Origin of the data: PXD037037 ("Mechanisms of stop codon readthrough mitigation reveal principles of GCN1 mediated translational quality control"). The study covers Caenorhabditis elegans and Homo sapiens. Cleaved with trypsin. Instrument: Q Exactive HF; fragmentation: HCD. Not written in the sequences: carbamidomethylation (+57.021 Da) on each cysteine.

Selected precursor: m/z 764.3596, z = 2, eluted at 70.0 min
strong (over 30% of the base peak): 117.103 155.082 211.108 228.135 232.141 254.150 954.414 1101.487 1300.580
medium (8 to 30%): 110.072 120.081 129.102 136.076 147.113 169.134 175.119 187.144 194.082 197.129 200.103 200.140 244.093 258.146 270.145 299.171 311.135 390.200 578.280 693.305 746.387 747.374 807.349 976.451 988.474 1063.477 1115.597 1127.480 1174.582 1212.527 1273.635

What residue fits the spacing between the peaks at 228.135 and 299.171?
The two peaks differ by 71.036; this matches alanine (A), residue mass 71.037.

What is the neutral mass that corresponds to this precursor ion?
A neutral mass of 1526.705 Da follows from (m/z − 1.00728) × 2.

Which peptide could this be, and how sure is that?
  VQAQFFNDSTNEK (confidence 99%)

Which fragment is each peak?
y1 (147.113), y3 (390.200), y5 (578.280), y6 (693.305), y7 (807.349), y8 (954.414), y9 (1101.487), y11 (1300.580), b2 (228.135), b3 (299.171), y1-H2O (129.102), y2-H2O (258.146), y10-NH3 (1212.527), b2-NH3 (211.108), a2 (200.140), internal-QA (200.103), internal-NE (244.093), F immonium (120.081)

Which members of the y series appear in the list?
y1, y3, y5, y6, y7, y8, y9 and y11.